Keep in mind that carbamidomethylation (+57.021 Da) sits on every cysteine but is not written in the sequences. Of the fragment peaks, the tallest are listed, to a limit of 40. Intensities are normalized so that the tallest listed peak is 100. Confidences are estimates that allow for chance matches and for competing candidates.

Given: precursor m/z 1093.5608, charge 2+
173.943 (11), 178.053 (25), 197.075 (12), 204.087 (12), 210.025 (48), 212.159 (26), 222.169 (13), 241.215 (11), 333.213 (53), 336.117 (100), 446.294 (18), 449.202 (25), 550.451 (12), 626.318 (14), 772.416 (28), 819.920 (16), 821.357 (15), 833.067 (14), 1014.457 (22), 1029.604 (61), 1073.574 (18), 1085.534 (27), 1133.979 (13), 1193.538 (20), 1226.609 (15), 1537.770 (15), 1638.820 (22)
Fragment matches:
- 333.213: y3
- 336.117: b3
- 446.294: y4
- 449.202: b4
- 819.920: y15^2+
- 1014.457: b9
- 1073.574: y10
- 1226.609: b11
- 1537.770: y14
- 1638.820: y15
Matches: {"DGYIVTNNHVIDNADVISVK": "high, 90%"}
Modified residues: none | Molecular formula: C95H152N26O33 | Precursor mass error: +2.5 ppm | Intensity explained: 46% | Cleavages seen: 9 of 19 | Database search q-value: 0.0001 | Residues the ladder does not order: D1-Y3, N7-H9, D12-V16, S18-K20

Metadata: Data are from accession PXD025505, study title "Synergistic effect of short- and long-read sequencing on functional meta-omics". Experimental condition: organism: human gut metagenome; material: feces; clinical group: healthy; extract: protein fraction from sequential DNA/RNA/protein extraction, in-gel tryptic digest. The sample was digested using trypsin. Source instrument: Q Exactive HF.